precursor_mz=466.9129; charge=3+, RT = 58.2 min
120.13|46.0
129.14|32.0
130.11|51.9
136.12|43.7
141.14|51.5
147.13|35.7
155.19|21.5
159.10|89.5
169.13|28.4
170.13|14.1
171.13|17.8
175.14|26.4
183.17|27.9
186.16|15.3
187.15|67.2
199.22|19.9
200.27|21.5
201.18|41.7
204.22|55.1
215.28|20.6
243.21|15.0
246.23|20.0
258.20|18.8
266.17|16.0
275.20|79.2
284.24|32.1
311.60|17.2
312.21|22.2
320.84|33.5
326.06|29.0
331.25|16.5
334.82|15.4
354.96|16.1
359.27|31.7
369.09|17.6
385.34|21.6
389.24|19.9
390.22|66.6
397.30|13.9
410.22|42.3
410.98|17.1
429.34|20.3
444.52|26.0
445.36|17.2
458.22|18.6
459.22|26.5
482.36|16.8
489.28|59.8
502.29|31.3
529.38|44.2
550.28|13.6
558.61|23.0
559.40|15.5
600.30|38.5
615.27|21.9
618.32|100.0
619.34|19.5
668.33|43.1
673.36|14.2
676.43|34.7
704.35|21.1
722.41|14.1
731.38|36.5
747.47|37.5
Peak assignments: F immonium at 120.13, y1-H2O+ at 129.14, Y immonium at 136.12, y1+ at 147.13, y2-H2O+ at 186.16, y2+ at 204.22, b2+ at 243.21, y3-NH3+ at 258.20, y5++ at 266.17, y3+ at 275.20, b3+ at 390.22, b5-H2O+ at 600.30, y6+ or b5+ at 618.32
Sequence: ELFDLYSKQAGK, secure, 99%
Modifications: none
Elemental formula: C64H99N15O20
Theoretical neutral mass: 1397.7191 Da
Share of listed intensity explained: 28%
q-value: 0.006

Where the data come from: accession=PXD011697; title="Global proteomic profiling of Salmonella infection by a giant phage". Recorded for this sample: organism: Salmonella enterica serovar Typhimurium; material: cells; medium: M9CA medium with glucose. Cleavage enzyme: trypsin. Analysis was carried out on Orbitrap Fusion Lumos. Expect fragment mass errors of up to 0.5 m/z.